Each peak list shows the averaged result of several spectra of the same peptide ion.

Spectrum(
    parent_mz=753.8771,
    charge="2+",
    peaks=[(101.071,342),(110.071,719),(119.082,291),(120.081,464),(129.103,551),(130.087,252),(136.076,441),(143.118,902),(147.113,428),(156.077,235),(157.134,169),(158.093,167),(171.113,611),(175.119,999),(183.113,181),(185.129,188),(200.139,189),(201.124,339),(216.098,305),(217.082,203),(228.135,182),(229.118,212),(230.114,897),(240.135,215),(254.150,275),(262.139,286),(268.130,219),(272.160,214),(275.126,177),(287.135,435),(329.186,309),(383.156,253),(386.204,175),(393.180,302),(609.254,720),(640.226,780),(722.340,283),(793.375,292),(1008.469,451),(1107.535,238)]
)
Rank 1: GITQVSQAISEMDK (prob. 0.99)
Source protein: Methyl-accepting chemotaxis protein III (trg, P05704)
Position in protein: 477-490
Residues the ladder does not order: G1-I2, S6-Q7, S10-E11
Fragment matches:
y1	147.113
y2	262.139
y3	393.180
y5	609.254
y6	722.340
y7	793.375
y9	1008.469
y10	1107.535
b2	171.113
b3	272.160
y1-H2O	129.103
y1-NH3	130.087
b3-H2O	254.150
a2	143.118
internal SQA	287.135
internal TQV	329.186
internal VSQA	386.204
imm Q	101.071

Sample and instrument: Sample: Escherichia coli. Fragmented using HCD.